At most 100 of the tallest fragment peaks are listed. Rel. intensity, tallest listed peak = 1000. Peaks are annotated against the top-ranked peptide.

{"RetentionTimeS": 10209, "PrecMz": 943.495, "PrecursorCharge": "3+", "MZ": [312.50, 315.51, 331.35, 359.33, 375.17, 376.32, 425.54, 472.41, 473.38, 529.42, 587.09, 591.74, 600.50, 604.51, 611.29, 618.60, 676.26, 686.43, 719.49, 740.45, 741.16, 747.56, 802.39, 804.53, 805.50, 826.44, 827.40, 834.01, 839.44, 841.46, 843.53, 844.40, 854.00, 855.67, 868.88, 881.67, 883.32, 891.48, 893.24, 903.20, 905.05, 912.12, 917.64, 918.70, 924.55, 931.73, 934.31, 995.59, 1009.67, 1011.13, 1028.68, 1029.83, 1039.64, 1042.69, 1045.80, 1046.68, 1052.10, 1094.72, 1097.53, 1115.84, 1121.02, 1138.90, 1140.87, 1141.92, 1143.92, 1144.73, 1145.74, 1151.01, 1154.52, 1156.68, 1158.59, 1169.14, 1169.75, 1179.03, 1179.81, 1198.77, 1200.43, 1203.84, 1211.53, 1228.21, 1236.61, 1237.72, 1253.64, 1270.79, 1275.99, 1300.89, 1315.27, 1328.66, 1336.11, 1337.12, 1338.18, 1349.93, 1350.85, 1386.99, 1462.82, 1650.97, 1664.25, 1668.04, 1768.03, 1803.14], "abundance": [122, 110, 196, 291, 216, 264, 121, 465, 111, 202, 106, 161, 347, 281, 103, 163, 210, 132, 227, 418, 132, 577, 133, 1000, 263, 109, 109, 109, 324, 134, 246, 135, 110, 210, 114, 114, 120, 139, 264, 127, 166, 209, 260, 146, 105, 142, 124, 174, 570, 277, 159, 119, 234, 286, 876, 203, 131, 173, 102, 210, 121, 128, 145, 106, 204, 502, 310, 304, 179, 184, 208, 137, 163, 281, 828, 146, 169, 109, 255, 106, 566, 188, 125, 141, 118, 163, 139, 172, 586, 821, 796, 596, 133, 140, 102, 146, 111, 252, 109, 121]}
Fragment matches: a1 (331.35), b1 (359.33), b2 (472.41), b2+i (473.38), b3 (529.42), b4 (600.50), b12(2+) (740.45), b5 (747.56), b6 (804.53), b6+i (805.50), y7 (839.44), b15(2+) (854.00), b7 (917.64), b7+i (918.70), b18(2+) (995.59), y9 (1009.67), b8-NH3 (1028.68), b8-NH3+i (1029.83), b8 (1045.80), b8+i (1046.68), b9 (1144.73), b9+i (1145.74), y22(2+) (1151.01), y11 (1179.81), y12 (1236.61), y12+i (1237.72), a11 (1300.89), y13 (1349.93), y13+i (1350.85)
Match: [+229.1629]-ELGAFGLQVPSELGGLGLSNTQYAR, carrying a sodium ion in place of a proton (+21.982 Da) at an undetermined site
Match probability: 90%
Runners-up: none

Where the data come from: The sample analysed here came from Mus musculus. Recorded for this sample: strain: Diversity Outbred; material: heart; mixed in run: 10 mice of ages 6, 12 and 18 months, both sexes. The enzyme used for digestion was trypsin. Mass spectrometer: Orbitrap Fusion. Fragmentation method: CID. Fragment m/z values are accurate only to about 0.5.